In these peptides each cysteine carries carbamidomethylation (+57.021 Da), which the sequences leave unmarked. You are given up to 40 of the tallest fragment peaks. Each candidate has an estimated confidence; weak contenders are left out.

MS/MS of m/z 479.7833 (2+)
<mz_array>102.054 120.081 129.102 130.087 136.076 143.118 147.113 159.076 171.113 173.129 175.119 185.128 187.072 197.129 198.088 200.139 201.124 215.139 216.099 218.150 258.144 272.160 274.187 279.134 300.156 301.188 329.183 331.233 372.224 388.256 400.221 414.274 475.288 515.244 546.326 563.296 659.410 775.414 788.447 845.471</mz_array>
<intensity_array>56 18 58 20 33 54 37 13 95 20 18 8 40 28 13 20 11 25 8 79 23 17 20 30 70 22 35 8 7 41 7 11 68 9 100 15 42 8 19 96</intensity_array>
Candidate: LGEIASGIAK (confidence 99%)
Mods: none
Calculated monoisotopic mass: 957.5495 Da
Precursor error: +2.7 ppm
Intensity explained: 79%
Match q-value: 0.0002
Protein: M20/M25/M40 family peptidase (TPE_0674, S5ZST7)
Protein positions: 273-282
Observed mass: 957.552 Da
Residues whose order the peaks leave open: none
Peak assignments: 546.33 (y(6)) | 845.47 (y(9)) | 171.11 (b(2)) | 218.15 (y(2)) | 300.16 (b(3)) | 475.29 (y(5)) | 129.10 (y(1)-H2O) | 102.05 (E immonium) | 143.12 (a(2)) | 659.41 (y(7)) | 388.26 (y(4)) | 187.07 (internal-GE) | 147.11 (y(1)) | 329.18 (internal-IASG) | 258.14 (internal-SGI) | 130.09 (y(1)-NH3) | 200.14 (y(2)-H2O) | 788.45 (y(8)) | 272.16 (a(3)) | 198.09 (internal-ASG-H2O) | 159.08 (internal-AS) | 201.12 (y(2)-NH3) | 216.10 (internal-ASG) | 331.23 (y(3)) | 185.13 (internal-IA)

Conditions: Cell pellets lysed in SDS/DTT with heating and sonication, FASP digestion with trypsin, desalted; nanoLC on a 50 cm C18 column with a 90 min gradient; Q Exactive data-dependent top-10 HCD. Conditions of this sample: organism: Treponema pedis; material: cell pellet. enzyme=trypsin. Run on Q Exactive.